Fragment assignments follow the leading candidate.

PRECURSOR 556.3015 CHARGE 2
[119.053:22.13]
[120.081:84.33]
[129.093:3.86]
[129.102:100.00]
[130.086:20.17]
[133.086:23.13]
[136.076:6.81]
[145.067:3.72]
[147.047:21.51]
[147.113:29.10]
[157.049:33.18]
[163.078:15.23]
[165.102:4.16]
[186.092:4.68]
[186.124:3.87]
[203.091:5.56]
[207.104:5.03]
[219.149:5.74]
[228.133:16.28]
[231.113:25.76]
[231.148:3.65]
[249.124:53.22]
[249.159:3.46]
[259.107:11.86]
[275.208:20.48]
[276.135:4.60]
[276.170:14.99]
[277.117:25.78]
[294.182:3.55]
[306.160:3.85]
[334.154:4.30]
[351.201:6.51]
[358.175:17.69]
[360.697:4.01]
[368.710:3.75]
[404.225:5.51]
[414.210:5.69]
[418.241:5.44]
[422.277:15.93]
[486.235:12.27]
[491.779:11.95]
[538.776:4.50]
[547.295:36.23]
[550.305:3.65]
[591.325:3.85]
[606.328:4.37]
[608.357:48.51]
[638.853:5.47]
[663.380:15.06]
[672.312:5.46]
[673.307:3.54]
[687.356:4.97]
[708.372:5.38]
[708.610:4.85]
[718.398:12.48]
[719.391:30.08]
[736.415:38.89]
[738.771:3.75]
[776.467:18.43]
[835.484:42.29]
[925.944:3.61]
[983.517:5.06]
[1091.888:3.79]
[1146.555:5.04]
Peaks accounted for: 129.10 -> y1-H2O, 120.08 -> F immonium, 249.12 -> a2, 608.36 -> y4, 835.48 -> y6, 736.42 -> y5, 547.30 -> prec-H2O^2, 719.39 -> y5-NH3, 147.11 -> y1, 277.12 -> b2, 275.21 -> y2, 130.09 -> y1-NH3, 358.18 -> b3-H2O, 228.13 -> internal VQ, 422.28 -> y3, 276.17 -> internal FK, 486.24 -> b4-H2O, 491.78 -> y7^2, 259.11 -> b2-H2O, 672.31 -> b5-H2O, 418.24 -> y6^2, 334.15 -> internal WF, 591.33 -> y4-NH3, 306.16 -> internal WF-CO, 368.71 -> y5^2
Potential peptides: {"EFVQWFKK": 0.99}
Modified residues: none
Elemental formula: C56H78N12O12
Theoretical neutral mass: 1110.5862 Da
Explained intensity: 67%
Backbone bonds with an ion: 7 of 7
Source protein: Microtubule-associated protein RP/EB family member 1 (MAPRE1, Q15691)
Protein positions: 106-113
Species: Homo sapiens

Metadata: Sample from Homo sapiens. The method of fragmentation was HCD.